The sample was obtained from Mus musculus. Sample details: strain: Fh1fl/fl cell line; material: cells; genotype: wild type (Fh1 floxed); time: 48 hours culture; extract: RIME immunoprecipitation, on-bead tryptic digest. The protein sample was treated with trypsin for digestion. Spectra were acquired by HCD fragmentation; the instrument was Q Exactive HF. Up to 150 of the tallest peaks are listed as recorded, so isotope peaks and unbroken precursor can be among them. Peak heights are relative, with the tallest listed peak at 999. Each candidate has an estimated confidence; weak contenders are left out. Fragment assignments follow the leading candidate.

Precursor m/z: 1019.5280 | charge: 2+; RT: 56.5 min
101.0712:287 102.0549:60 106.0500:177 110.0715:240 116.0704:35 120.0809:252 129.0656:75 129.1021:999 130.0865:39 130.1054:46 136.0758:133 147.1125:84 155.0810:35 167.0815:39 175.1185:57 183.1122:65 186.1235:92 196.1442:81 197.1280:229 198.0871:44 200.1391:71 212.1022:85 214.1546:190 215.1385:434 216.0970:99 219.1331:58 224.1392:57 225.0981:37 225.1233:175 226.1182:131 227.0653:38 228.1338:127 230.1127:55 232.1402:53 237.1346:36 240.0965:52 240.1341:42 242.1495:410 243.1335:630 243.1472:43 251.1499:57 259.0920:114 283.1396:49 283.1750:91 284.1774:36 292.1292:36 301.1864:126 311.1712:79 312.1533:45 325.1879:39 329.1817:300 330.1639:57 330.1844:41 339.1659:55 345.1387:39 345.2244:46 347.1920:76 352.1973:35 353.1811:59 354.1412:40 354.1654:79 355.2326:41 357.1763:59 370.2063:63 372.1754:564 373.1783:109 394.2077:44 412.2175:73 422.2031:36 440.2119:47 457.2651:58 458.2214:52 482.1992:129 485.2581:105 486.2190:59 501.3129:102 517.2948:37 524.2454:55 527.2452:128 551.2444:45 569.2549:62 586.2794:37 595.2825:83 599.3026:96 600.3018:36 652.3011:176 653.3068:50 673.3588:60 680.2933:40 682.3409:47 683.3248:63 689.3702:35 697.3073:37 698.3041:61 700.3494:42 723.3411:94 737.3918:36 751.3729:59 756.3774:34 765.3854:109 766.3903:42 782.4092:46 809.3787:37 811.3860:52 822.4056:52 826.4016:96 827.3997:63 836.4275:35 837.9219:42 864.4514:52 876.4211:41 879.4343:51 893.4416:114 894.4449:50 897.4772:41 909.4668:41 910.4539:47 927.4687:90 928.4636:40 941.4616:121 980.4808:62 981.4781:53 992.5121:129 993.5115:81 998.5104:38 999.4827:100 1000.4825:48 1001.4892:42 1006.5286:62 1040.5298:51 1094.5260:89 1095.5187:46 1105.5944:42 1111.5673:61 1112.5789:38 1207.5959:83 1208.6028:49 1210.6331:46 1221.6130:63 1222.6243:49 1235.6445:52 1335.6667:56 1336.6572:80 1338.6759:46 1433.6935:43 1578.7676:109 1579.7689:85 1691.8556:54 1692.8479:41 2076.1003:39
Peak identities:
101.07,imm(Q)
102.05,imm(E)
106.05,y1+
110.07,imm(H)
215.14,a2+
219.13,y2+
225.12,b2-H2O+
243.13,b2+
329.18,y3-H2O+
330.16,y3-NH3+
330.18,y3-H2O+ 13C
339.17,internal ELN-H2O
345.14,internal SEQ
347.19,y3+
354.14,internal HSE
354.17,b3-H2O+
355.23,internal IQI
357.18,internal ELN
370.21,internal QIQ
372.18,b3+
373.18,b3+ 13C
457.27,a4+
458.22,internal ELNT
482.20,internal HSEQ
485.26,b4+
486.22,internal EELN
599.30,b5+
600.30,b5+ 13C
682.34,b6-H2O+
683.32,b6-NH3+
700.35,b6+
811.39,b7-NH3+
837.92,b15-NH3++
909.47,b8-H2O+
910.45,b16++
927.47,b8+
928.46,b8+ 13C
941.46,y8+
998.51,b9+
1040.53,y9+
1094.53,y10-NH3+
1111.57,y10+
1112.58,y10+ 13C
1210.63,y11+
1338.68,y12+
1433.69,b13-NH3+
1578.77,b14+
1579.77,b14+ 13C
1691.86,b15+
1692.85,b15+ 13C
Hits:
1) IEELNTQVAVHSEQIQIS (high)
Precursor error: +1.8 ppm | Explained intensity: 40% | Bond coverage: 13 of 17